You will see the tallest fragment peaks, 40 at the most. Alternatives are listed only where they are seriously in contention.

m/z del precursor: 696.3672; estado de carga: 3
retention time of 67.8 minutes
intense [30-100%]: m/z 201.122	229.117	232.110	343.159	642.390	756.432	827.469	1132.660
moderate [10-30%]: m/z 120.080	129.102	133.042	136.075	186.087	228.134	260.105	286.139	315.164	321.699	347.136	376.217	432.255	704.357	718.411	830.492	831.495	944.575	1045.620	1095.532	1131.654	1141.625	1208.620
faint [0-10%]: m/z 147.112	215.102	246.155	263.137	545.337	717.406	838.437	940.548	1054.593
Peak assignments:
246.155 → y2
432.255 → y4
545.337 → y5
642.390 → y6
321.699 → y6 2+
756.432 → y7
827.469 → y8
940.548 → y9
1054.593 → y10
1141.625 → y11
229.117 → b2
343.159 → b3
201.122 → a2
315.164 → a3
186.087 → AN internal
228.134 → LN internal
136.075 → immonium Y
Candidates:
* DLNYGGVGGISNIANPISVAR - 0.99
Elemental formula: C90H147N27O30
Intensity explained: 55%
Cleavages seen: 11 of 20
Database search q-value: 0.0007
Measured neutral mass: 2086.080 Da
Order not shown by the fragments: D1-L2, Y4-I10, S18-V19, A20-R21

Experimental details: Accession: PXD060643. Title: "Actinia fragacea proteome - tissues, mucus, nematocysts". Organism: Actinia fragacea. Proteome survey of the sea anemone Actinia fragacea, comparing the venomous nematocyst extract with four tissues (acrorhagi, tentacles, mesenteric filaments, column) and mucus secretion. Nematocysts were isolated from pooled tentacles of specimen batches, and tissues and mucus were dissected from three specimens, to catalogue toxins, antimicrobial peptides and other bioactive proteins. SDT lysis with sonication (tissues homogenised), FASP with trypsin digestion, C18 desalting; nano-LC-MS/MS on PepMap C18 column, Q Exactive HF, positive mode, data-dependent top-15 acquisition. Sample details: extract: SDT buffer protein extract, trypsin digest. The enzyme used for digestion was trypsin. Precursors were fragmented using HCD; instrument: Q Exactive HF.